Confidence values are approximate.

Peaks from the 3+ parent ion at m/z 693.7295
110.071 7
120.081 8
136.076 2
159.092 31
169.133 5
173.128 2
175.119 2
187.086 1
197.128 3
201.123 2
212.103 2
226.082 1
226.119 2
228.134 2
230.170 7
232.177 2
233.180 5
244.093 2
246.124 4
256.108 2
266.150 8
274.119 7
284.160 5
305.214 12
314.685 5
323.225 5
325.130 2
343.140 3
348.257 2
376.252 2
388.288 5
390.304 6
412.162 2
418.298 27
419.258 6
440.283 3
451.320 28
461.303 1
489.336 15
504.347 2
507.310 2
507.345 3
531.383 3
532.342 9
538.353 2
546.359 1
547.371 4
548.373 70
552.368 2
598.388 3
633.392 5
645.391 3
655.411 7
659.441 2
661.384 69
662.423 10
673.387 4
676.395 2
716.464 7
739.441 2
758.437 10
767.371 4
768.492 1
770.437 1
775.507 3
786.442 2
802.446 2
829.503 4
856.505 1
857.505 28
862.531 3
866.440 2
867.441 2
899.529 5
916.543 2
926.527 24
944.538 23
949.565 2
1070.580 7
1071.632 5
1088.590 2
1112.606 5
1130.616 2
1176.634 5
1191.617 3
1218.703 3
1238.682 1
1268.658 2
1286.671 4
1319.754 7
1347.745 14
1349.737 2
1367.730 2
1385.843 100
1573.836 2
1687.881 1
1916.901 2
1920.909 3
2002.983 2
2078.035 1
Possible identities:
- (tmtpro)-NLEPVSWSSLNPK(tmtpro) (99%)
PTMs: a TMTpro tag on the N-terminus and a TMTpro tag on K13; Chemical formula: C82[13C]14H153N19[15N]4O27; Error: +0.4 ppm; Species: Rattus norvegicus; Precursor neutral mass: 2078.167 Da; Order not shown by the fragments: L10-N11
Fragment annotation: 548.373 y_2, 661.384 b_3, 159.092 imm W, 451.320 y_1, 857.505 b_5, 926.527 b_6-H2O, 944.538 b_6, 305.214 intact tag, 758.437 b_4, 532.342 b_2, 266.150 int PVS-H2O, 274.119 int SW, 419.258 b_1, 169.133 int PV-CO, 284.160 int PVS, 633.392 a_3, 1112.606 b_7-H2O, 1286.671 b_9-H2O, 246.124 int SW-CO, 197.128 int PV, 862.531 y_5, 645.391 y_3-NH3, 775.507 y_4, 949.565 y_6, 173.128 int SL-CO, 228.134 int LN, 256.108 int SW-H2O, 212.103 int NP, 201.123 int SL, 916.543 a_6, 504.347 a_2, 1130.616 b_7

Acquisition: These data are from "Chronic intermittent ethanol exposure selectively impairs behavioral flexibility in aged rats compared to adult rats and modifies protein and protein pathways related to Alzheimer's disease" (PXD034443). The specimen is from Rattus norvegicus. Conditions of this sample: material: hippocampus; time: aged (70 weeks old at start); tmt mix: ethanol gavage and water gavage rats; fraction: 10. Proteins were subjected to digestion with trypsin. Mass spectrometer: Q Exactive HF.